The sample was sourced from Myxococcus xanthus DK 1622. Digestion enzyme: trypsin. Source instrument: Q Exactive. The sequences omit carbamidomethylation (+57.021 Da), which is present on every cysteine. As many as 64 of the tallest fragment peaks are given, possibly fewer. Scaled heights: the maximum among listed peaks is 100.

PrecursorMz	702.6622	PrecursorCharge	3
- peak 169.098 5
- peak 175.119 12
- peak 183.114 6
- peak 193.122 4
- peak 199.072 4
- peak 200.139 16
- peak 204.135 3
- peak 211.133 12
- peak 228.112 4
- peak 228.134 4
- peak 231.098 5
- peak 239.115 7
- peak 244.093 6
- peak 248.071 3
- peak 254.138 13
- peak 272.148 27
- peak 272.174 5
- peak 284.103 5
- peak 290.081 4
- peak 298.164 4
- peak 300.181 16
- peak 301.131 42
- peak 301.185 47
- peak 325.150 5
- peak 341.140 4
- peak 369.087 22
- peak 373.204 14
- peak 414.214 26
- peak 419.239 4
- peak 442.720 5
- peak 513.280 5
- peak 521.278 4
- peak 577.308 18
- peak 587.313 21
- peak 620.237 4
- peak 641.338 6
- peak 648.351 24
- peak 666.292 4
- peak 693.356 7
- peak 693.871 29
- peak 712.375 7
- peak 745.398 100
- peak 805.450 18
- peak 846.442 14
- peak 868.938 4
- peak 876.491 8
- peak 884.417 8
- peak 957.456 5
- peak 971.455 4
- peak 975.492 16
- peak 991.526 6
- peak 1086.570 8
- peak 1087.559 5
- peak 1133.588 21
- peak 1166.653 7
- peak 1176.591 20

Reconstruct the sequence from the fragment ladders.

From precursor m/z 702.6622 and charge 3+, the neutral mass comes to 2104.965 Da.

y ladder, read from the C-terminal end, beginning with water plus a proton (19.018):
y1 175.119: +156.101 = R
y2 272.174: +97.055 = P
y3 419.239: +147.065 = F
y5 577.308: +158.069 = a gap consistent with A + S, or G + T
y6 648.351: +71.043 = A
y7 745.398: +97.047 = P
y8 846.442: +101.044 = T
y9 975.492: +129.050 = E
Final y -> MH+: 1130.48 = residues not identified by this step

Reading the b ions from the N-terminus, with a proton (1.007) as the start:
b2 301.131: +300.124 = a gap consistent with H + Y, or N + W
b3 414.214: +113.083 = L/I
b4 513.280: +99.066 = V
b5 641.338: +128.058 = Q
b6 712.375: +71.037 = A
b8 884.417: +172.042 = a gap consistent with D + G
b9 971.455: +87.038 = S

Given the precursor mass, the b ion at 971.455 and the y ion at 975.492 break bonds that are 160.03 apart: C(+57.02)

What the steps support is (300.124 Da)LVQA(172.042 Da)SCETPA(158.069 Da)FPR; they leave the rest open. L stands for leucine or isoleucine, which have the same mass.

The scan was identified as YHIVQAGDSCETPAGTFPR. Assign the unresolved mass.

YH accounts for the 300.124 gap (calc. 300.122).
GD accounts for the 172.042 gap (calc. 172.048).
GT accounts for the 158.069 gap (calc. 158.069).
The whole peptide comes to 2104.964 Da, against 2104.965 measured.

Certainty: very high
Assignments:
169.10: internal PA
175.12: y1
200.14: internal VQ-CO
228.13: internal VQ
231.10: internal ET
244.09: internal AGD
248.07: internal SC
272.17: y2
290.08: internal CE
301.13: b2
373.20: y7^2+
414.21: b3
419.24: y3
442.72: b8^2+
513.28: b4
577.31: y5
641.34: b5
648.35: y6
712.38: b6
745.40: y7
846.44: y8
884.42: b8
971.46: b9
975.49: y9